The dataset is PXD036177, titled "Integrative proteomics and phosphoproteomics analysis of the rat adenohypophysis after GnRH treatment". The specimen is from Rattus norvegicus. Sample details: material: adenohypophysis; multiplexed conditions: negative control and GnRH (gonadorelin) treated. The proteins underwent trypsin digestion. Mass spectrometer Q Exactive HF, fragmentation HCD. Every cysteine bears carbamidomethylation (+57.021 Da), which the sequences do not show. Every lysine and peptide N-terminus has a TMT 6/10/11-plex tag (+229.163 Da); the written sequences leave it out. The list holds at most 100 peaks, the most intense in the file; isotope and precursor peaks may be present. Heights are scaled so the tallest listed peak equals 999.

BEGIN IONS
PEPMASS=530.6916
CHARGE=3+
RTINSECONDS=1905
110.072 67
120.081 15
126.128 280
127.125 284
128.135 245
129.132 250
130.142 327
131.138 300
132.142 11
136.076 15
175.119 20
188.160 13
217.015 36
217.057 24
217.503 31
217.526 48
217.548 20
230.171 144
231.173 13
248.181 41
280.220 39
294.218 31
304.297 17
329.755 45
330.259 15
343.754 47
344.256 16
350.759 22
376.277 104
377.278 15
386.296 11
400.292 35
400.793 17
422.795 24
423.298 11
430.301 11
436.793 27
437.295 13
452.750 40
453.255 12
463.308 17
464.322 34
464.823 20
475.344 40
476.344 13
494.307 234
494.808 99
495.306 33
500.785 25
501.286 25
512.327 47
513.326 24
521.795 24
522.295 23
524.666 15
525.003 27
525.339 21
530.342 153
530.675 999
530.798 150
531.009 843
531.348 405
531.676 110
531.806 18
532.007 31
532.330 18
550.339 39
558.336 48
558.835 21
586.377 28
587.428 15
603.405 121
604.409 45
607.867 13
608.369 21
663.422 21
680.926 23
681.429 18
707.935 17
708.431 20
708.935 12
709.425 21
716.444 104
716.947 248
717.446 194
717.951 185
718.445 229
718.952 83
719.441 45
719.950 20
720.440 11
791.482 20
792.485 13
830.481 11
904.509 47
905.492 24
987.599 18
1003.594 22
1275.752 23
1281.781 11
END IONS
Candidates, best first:
1) KLVQLSSK (0.90)
Mods: only the fixed ones
Chemical formula: C64[13C]12H135N14[15N]3O18
Calculated monoisotopic mass: 1589.0485 Da
Precursor mass error: +2.8 ppm
Cleavages seen: 7 of 7
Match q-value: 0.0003
Order not fixed by the main ion series: none
Fragment matches:
m/z 376.28: y1
m/z 463.31: y2
m/z 550.34: y3
m/z 663.42: y4
m/z 791.48: y5
m/z 587.43: b1
m/z 294.22: b1^2+
m/z 350.76: b2^2+
m/z 400.29: b3^2+
m/z 464.32: b4^2+
m/z 532.33: y3-H2O
m/z 230.17: intact tag
m/z 126.13: reporter
m/z 127.13: reporter
m/z 128.14: reporter
m/z 129.13: reporter
m/z 130.14: reporter
m/z 131.14: reporter
m/z 132.14: reporter iso1
m/z 231.17: intact tag iso1
m/z 377.28: y1 iso1
m/z 400.79: b3^2+ iso1
m/z 464.82: b4^2+ iso1
m/z 792.49: y5 iso1